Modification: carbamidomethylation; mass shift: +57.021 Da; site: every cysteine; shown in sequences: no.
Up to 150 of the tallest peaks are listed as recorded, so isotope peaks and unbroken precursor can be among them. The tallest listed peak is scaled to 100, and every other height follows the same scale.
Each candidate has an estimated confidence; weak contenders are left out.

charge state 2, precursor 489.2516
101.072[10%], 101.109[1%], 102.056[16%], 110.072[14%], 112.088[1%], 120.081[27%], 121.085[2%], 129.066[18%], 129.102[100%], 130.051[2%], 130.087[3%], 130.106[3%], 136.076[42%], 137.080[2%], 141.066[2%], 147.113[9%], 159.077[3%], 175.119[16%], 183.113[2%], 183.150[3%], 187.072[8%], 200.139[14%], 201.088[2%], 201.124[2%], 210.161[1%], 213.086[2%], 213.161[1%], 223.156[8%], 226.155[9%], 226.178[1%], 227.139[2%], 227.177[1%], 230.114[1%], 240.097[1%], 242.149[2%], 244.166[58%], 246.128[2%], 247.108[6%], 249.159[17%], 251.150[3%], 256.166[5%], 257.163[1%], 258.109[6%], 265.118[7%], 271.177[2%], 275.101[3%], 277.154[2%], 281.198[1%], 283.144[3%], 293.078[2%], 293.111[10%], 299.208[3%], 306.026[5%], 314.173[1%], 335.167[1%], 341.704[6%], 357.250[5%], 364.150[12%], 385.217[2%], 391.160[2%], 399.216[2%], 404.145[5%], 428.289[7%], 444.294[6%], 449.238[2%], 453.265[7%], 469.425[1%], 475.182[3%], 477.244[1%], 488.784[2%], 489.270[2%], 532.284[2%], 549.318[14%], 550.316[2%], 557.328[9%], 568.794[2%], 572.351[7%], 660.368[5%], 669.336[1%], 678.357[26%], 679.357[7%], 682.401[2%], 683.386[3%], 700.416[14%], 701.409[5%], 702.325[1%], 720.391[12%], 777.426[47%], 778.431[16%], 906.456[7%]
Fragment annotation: 101.072 a2, 101.109 imm. K, 102.056 imm. E, 129.066 b2, 129.102 y1-H2O, 130.087 y1-NH3, 130.106 y1-H2O 13C, 136.076 imm. Y, 137.080 imm. Y 13C, 147.113 y1, 226.155 y2-H2O, 227.139 y2-NH3, 230.114 a3, 240.097 b3-H2O, 244.166 y2, 258.109 b3, 314.173 EAL internal, 357.250 y3, 364.150 YEA internal, 428.289 y4, 557.328 y5, 720.391 y6, 906.456 y8
Peptide call: AGEYEALPK
Reliability: 99%
Modified residues: none | Chemical formula: C44H68N10O15 | Mass error: +2.1 ppm | Cleavages seen: 8 of 8 | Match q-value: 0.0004 | Protein match: Formimidoyltransferase-cyclodeaminase (FTCD, O95954) | Protein positions: 143-151 | Order taken from the database: none

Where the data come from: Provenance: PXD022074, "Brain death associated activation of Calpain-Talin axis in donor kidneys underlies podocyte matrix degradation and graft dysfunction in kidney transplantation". Sample source (organism): Homo sapiens. The sample: run type: fraction series; material: kidney cortex biopsy, pooled; fraction: gel slice 13. The digest was prepared with trypsin. Instrument = Q Exactive HF.